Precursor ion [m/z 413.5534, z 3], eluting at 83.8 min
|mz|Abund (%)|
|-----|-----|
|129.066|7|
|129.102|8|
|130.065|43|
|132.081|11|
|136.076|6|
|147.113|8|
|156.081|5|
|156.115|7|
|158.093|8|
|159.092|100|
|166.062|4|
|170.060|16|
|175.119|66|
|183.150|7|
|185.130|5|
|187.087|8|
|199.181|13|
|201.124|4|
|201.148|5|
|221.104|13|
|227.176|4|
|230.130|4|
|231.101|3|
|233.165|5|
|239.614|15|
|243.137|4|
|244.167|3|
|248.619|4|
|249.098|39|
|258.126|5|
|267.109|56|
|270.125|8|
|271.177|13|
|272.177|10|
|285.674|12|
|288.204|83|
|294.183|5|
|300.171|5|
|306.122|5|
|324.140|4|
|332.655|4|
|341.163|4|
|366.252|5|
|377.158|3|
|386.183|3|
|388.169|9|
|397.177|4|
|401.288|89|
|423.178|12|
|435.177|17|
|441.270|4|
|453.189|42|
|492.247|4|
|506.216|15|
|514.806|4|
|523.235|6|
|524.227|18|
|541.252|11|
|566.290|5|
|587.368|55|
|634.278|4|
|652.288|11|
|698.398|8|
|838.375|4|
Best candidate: EHWAQWLIR (99%)
Modifications: none; Chemical formula: C59H83N17O13; Calculated monoisotopic mass: 1237.6356 Da
What each peak is: 158.093 (y1-NH3), 159.092 (W immonium), 175.119 (y1), 199.181 (internal LI-CO), 201.148 (y3^2), 227.176 (internal LI), 230.130 (internal WA-CO), 249.098 (b2-H2O), 258.126 (internal WA), 267.109 (b2), 271.177 (y2-NH3), 272.177 (internal WL-CO), 285.674 (y4-NH3^2), 288.204 (y2), 300.171 (internal WL), 386.183 (internal WAQ), 401.288 (y3), 435.177 (b3-H2O), 453.189 (b3), 506.216 (b4-H2O), 524.227 (b4), 587.368 (y4), 634.278 (b5-H2O), 652.288 (b5), 698.398 (y5-NH3)

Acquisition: Source species: Bombyx mori. Recorded for this sample: material: whole animal; time: pupa, day 3 post-pupation; stage: pupa. Proteolysis: trypsin. Fragmentation: HCD; instrument: Orbitrap Exploris 480.